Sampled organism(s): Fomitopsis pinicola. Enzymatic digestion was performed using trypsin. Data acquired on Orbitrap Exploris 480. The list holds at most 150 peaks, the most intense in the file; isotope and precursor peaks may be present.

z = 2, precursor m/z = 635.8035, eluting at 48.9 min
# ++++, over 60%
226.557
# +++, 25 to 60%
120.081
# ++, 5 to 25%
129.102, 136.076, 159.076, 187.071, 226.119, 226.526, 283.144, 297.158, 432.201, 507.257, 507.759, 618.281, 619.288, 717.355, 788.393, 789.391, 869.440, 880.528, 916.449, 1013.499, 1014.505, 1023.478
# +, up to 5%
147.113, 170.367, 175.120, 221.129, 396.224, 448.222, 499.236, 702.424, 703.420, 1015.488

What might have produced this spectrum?
DAAPQAVWPC(cam)R
Conf.: firm, 99%

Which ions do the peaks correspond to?
1013.499 → y8
187.071 → b2
788.393 → y6
618.281 → y4
432.201 → y3
717.355 → y5
1014.505 → y8 13C
297.158 → int(APQ)
789.391 → y6 13C
916.449 → y7
159.076 → a2
507.257 → y8++
619.288 → y4 13C
396.224 → int(PQAV)
175.120 → y1